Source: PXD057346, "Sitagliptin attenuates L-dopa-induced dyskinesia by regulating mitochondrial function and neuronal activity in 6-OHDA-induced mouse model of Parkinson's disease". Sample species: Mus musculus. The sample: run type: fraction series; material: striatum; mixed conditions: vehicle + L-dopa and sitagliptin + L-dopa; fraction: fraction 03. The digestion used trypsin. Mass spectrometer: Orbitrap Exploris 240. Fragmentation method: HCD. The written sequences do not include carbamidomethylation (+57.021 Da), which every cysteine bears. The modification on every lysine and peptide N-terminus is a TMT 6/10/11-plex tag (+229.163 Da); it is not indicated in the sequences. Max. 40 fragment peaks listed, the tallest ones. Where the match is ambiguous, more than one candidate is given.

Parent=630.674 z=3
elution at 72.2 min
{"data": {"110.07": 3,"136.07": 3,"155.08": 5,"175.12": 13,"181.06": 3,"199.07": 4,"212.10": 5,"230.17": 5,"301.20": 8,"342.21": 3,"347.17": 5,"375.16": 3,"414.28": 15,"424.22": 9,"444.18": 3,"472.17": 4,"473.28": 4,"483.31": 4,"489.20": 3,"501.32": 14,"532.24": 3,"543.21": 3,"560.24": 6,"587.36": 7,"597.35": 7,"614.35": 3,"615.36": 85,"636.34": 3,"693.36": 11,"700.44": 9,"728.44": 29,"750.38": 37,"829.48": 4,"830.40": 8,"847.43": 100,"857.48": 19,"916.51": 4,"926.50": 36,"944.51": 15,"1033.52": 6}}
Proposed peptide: ALSNLESVPGGYNALR - 99%
Molecular formula: C80[13C]4H137N22[15N]O26; Calculated mass: 1889.0210 Da; Share of listed intensity explained: 94%; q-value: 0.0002; Protein match: Ubiquilin-4 (Ubqln4, Q99NB8); Position in protein: 263-278
Labelled peaks:
175.12  y(1)
473.28  y(4)
636.34  y(5)
693.36  y(6)
750.38  y(7)
847.43  y(8)
424.22  y(8)(2+)
1033.52  y(10)
301.20  b(1)
414.28  b(2)
501.32  b(3)
615.36  b(4)
728.44  b(5)
857.48  b(6)
944.51  b(7)
342.21  y(3)-17
830.40  y(8)-17
483.31  b(3)-18
597.35  b(4)-18
926.50  b(7)-18
587.36  a(4)
700.44  a(5)
829.48  a(6)
916.51  a(7)
155.08  int(PG)
212.10  int(PGG)
375.16  int(PGGY)
489.20  int(PGGYN)
560.24  int(PGGYNA)
136.07  imm Y
230.17  intact tag